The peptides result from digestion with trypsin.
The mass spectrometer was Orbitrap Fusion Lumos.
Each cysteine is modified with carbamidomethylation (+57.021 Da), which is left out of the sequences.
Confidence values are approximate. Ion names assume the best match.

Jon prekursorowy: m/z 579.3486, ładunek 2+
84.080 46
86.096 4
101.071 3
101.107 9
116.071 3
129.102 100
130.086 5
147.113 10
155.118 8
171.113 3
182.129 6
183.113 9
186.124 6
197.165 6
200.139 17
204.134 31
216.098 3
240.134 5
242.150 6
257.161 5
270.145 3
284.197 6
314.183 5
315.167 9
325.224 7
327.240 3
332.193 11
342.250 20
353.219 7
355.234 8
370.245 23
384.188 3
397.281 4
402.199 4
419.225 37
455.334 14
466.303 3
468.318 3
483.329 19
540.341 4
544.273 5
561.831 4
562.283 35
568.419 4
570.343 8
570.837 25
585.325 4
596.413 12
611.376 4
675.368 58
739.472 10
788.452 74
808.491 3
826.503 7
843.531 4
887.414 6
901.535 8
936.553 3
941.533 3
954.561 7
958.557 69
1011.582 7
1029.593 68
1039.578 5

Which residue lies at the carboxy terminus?
Residue: lysine (K).

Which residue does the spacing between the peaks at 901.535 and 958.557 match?
Difference 57.022, in line with glycine (G) (residue mass 57.021).

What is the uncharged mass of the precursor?
M = (m/z − 1.00728) × 2 = 1156.683 Da.

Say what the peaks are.
- y1, 147.113
- y2, 204.134
- y3, 332.193
- y4, 419.225
- y5, 562.283
- y6, 675.368
- y7, 788.452
- y8, 901.535
- y9, 958.557
- y10, 1029.593
- b2, 200.139
- b3, 257.161
- b4, 370.245
- b5, 483.329
- b6, 596.413
- b7, 739.472
- b8, 826.503
- b9, 954.561
- b10, 1011.582
- y1-H2O, 129.102
- y1-NH3, 130.086
- y2-H2O, 186.124
- y3-H2O, 314.183
- y3-NH3, 315.167
- y4-NH3, 402.199
- y5-H2O, 544.273
- y9-NH3, 941.533
- b2-H2O, 182.129
- b2-NH3, 183.113
- b3-NH3, 240.134
- b4-NH3, 353.219
- b5-NH3, 466.303
- b8-H2O, 808.491
- b9-H2O, 936.553
- a1, 101.107
- a4, 342.250
- a5, 455.334
- a6, 568.419
- prec-H2O++, 570.343
- prec-NH3++, 570.837
- internal GI, 171.113
- internal SQ, 216.098
- internal AGI, 242.150
- internal GII, 284.197
- internal AGII, 355.234
- internal GIIL, 397.281
- imm(K-NH3), 84.080
- imm(L/I), 86.096
- imm(Q), 101.071

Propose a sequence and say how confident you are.
#1 KAGIILE(+14.02)SQGK 0.90

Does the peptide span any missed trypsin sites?
The number of missed sites is 1: after K1.

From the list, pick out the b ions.
b2, b3, b4, b5, b6, b7, b8, b9 and b10.

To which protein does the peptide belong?
Ancillary SecYEG translocon subunit/Cell division coordinator CpoB TPR domain-containing protein (CTI18_12565, A0A2A6EKK3), residues 181 to 191 (not unique: other genes encoding it, 8).

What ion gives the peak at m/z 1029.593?
Peak at m/z 1029.593, assigned y10: the last 10 residues (AGIILESQGK), charge 1+.